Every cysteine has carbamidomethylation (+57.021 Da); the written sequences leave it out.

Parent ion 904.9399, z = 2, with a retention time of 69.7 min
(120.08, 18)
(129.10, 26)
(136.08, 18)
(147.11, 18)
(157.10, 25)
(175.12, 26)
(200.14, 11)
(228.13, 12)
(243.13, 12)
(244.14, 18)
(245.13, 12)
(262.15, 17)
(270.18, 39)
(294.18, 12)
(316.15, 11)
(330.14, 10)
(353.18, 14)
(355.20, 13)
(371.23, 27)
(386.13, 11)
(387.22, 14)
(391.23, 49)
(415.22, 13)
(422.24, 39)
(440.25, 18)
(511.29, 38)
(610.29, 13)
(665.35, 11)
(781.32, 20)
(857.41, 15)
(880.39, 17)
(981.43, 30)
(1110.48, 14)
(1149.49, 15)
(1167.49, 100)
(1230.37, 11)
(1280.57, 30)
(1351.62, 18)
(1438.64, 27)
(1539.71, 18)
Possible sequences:
1. (carb)-LLTSAIGETVTECESR (0.99)
Modifications: carbamylation on the N-terminus
Monoisotopic mass: 1807.8622 Da
Precursor mass error: +1.7 ppm
Intensity explained: 62%
Bond coverage: 12 of 15
Protein match: Nesprin-1 (SYNE1, Q8NF91)
Residues: 4867-4882
Observed mass: 1807.865 Da
Fragment assignments: 175.12 is y1+, 262.15 is y2+, 781.32 is y6+, 880.39 is y7+, 981.43 is y8+, 1110.48 is y9+, 1167.49 is y10+, 1280.57 is y11+, 1351.62 is y12+, 1438.64 is y13+, 1539.71 is y14+, 157.10 is b1+, 270.18 is b2+, 371.23 is b3+, 244.14 is y2-H2O+, 245.13 is y2-NH3+, 1149.49 is y10-H2O+, 440.25 is b4-H2O+, 511.29 is b5-H2O+, 129.10 is a1+

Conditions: The sample was sourced from Homo sapiens. Conditions of this sample: clinical group: histologically normal; time: adult; material: monocytes; extract: basic reversed-phase peptide fractionation; method: basic reversed-phase fractionation, LTQ Orbitrap Elite; fraction: 12. Peptides were generated by digestion with trypsin. Fragmentation: HCD.